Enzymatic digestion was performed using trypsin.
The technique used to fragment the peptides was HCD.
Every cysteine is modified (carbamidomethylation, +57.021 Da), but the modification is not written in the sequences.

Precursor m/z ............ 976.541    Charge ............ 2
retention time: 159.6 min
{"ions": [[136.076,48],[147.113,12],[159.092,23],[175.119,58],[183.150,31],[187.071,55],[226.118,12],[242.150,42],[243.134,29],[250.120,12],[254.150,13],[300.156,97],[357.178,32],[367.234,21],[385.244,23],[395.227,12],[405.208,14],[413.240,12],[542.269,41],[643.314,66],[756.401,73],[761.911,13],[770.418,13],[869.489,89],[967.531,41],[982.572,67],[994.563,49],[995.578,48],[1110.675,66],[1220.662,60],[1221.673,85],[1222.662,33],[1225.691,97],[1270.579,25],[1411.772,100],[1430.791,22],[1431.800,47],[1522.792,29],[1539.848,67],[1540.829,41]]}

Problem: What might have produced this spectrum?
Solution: EGLIQWDKLLLTHTER - 99%

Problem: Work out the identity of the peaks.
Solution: 175.119 = y(1); 405.208 = y(3); 542.269 = y(4); 643.314 = y(5); 756.401 = y(6); 869.489 = y(7); 982.572 = y(8); 1110.675 = y(9); 1225.691 = y(10); 1411.772 = y(11); 770.418 = y(12)(2+); 187.071 = b(2); 300.156 = b(3); 413.240 = b(4); 1522.792 = y(12)-NH3; 761.911 = y(12)-NH3(2+); 395.227 = b(4)-H2O; 385.244 = a(4); 967.531 = precursor-H2O(2+); 242.150 = internal IQ; 159.092 = imm. W